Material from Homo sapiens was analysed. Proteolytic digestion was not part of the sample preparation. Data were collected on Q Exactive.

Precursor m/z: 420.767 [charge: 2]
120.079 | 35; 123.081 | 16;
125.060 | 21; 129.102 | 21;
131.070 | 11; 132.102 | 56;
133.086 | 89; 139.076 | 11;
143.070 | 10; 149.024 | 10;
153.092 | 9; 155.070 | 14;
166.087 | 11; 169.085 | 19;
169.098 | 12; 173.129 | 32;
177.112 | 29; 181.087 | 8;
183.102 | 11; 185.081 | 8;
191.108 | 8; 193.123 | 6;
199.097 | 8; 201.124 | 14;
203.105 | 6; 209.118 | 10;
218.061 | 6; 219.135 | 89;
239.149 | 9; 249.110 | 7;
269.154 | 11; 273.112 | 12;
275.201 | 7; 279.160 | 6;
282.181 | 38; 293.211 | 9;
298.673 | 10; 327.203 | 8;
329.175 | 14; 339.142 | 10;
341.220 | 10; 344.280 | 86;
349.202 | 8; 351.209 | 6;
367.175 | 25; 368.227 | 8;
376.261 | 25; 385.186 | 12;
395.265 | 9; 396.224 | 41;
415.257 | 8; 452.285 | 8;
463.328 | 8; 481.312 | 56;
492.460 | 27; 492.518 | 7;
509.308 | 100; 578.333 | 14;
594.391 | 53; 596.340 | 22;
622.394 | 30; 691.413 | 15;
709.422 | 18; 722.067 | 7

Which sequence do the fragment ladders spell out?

The neutral mass is 839.519 Da for the 2+ precursor at m/z 420.767.

b series, read from the N-terminus, beginning at a proton (1.007):
b? 282.181: +281.174 = a stretch that the mass alone does not identify
b? 395.265: +113.084 = L/I
b? 452.285: +57.020 = G
b? 509.308: +57.023 = G
b? 622.394: +113.086 = L/I
b? 709.422: +87.028 = S
From the last b ion up to MH+ less water: 113.09 = L/I

That gives (281.174 Da)LGGLSL; these steps do not settle the rest. L is written for L/I.

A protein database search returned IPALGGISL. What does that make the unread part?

- IPA: calculated 281.174, observed 281.174
Whole peptide: calculated 839.512 Da, measured 839.519.

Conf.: fairly confident
Close rivals: PAVAGILSI - doubtful
Peak identities under the best match: 132.102 (y1) | 201.124 (y2-H2O) | 219.135 (y2) | 282.181 (b3) | 341.220 (internal LGGI) | 395.265 (b4) | 396.224 (internal PALGG) | 452.285 (b5) | 481.312 (a6) | 509.308 (b6) | 622.394 (b7) | 691.413 (b8-H2O) | 709.422 (b8)